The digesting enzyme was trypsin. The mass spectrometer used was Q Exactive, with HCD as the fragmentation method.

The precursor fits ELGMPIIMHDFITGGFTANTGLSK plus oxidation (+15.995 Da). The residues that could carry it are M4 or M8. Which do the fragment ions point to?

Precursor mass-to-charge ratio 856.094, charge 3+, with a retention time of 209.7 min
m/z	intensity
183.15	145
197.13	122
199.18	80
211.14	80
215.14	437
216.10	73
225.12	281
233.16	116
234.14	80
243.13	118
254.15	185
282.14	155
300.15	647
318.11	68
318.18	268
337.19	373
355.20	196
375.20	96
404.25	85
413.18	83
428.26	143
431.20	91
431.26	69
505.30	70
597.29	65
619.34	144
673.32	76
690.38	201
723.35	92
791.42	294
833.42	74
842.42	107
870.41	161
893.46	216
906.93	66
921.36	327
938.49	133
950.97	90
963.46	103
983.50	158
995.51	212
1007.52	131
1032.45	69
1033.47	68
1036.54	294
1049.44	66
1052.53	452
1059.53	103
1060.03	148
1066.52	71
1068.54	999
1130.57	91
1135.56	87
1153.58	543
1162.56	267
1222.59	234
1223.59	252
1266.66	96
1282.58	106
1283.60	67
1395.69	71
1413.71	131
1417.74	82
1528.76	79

A fit to b4 at 431.20, y18 2+ at 963.46 and y20 2+ at 1068.54 is obtained with M8 and not with M4. The peptide is ELGMPIIM(ox)HDFITGGFTANTGLSK; the site is M8.

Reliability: almost certain
Peak assignments:
183.15	PI-CO internal
211.14	PI internal
215.14	a2
216.10	NT internal
225.12	b2-H2O
234.14	y2
243.13	b2
282.14	b3-H2O
300.15	b3
404.25	y4
413.18	b4-H2O
431.20	b4
505.30	y5
619.34	y6
690.38	y7
723.35	PIIM(ox)HD internal
791.42	y8
833.42	y16 2+
906.93	y17 2+
938.49	y9
963.46	y18 2+
995.51	y10
1036.54	y20-CH4SO 2+
1052.53	y11
1059.53	y20-H2O 2+
1060.03	y20-NH3 2+
1068.54	y20 2+
1130.57	y22-CH4SO 2+
1135.56	y12-H2O
1153.58	y12
1162.56	y22 2+
1266.66	y13
1282.58	b11-H2O
1528.76	y15